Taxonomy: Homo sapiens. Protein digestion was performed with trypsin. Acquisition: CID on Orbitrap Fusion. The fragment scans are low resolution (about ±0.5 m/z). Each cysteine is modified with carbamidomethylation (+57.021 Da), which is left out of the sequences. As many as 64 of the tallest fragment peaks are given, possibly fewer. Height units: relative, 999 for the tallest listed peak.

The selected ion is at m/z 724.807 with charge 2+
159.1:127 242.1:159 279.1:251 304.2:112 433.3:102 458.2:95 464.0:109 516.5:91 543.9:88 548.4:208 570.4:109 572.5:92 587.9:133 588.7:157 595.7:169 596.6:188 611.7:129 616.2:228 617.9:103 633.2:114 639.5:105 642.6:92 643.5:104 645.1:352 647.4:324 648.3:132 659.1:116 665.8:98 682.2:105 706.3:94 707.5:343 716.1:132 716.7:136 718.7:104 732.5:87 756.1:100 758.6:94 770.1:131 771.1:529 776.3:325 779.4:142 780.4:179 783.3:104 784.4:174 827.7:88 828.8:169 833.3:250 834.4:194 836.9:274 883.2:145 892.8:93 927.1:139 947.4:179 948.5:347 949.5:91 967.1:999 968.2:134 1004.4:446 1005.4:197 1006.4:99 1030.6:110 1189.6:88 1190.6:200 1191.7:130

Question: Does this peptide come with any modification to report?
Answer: Modifications to report: none.

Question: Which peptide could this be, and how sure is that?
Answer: EEWGNWVDEER
Assignment confidence: secure
Runners-up: none

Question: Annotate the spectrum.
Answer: 304.2 is y2+, 433.3 is y3+, 548.4 is y4+, 647.4 is y5+, 833.3 is y6+, 947.4 is y7+, 1004.4 is y8+, 1190.6 is y9+, 616.2 is b5+, 784.4 is b6-H2O+, 716.1 is precursor-H2O++, 159.1 is imm(W), 648.3 is y5+ isotope, 1005.4 is y8+ isotope, 1191.7 is y9+ isotope

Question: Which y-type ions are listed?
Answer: y2, y3, y4, y5, y6, y7, y8 and y9.

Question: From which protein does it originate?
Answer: Protein LYRIC (MTDH, Q86UE4), residues 399 to 409.

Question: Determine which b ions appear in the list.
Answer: b5.

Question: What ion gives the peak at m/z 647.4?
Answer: The ion observed at m/z 647.4 is y5+. It represents the last 5 residues (VDEER), charge 1+.